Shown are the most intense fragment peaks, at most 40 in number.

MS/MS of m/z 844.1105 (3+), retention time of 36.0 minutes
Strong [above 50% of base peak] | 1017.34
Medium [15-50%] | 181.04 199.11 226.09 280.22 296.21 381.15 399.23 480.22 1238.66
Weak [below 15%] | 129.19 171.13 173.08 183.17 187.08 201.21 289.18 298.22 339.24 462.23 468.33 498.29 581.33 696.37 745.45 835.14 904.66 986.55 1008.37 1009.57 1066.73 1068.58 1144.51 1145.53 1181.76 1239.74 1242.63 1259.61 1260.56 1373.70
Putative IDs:
- PTVTVPQLELDVGLGHEAQAGEAAK (0.90)
Error: +0.9 ppm | Intensity explained: 60% | Cleavages seen: 10 of 24 | Organism: Mus musculus | Precursor neutral mass: 2529.310 Da | Residues whose order the peaks leave open: P1-T2, P6-Q7, L8-V12, G15-E17, A18-E22, A23-K25
Peak labels:
m/z 289.18: y3 +AAK
m/z 745.45: y8
m/z 1068.58: y11 +GHE
m/z 1181.76: y12 +L
m/z 1238.66: y13 +G
m/z 904.66: y18^2
m/z 1017.34: y20^2 +PQ
m/z 1066.73: y21^2 +V
m/z 199.11: b2 +PT
m/z 298.22: b3 +V
m/z 399.23: b4 +T
m/z 498.29: b5 +V
m/z 129.19: y1-H2O
m/z 181.04: b2-H2O
m/z 280.22: b3-H2O
m/z 381.15: b4-H2O
m/z 480.22: b5-H2O
m/z 171.13: a2
m/z 1239.74: y13 M+1

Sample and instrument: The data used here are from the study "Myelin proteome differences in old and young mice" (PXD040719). The sample derives from Mus musculus. Recorded for this sample: strain: C57BL/6J; material: sciatic nerve myelin fraction (pooled nerves); extract: myelin isolated by sucrose gradient ultracentrifugation. Proteins were proteolysed with trypsin. Mass spectrometer: Orbitrap Fusion Lumos. Fragmentation method: HCD. MS2 resolution: low (0.5 m/z tolerance).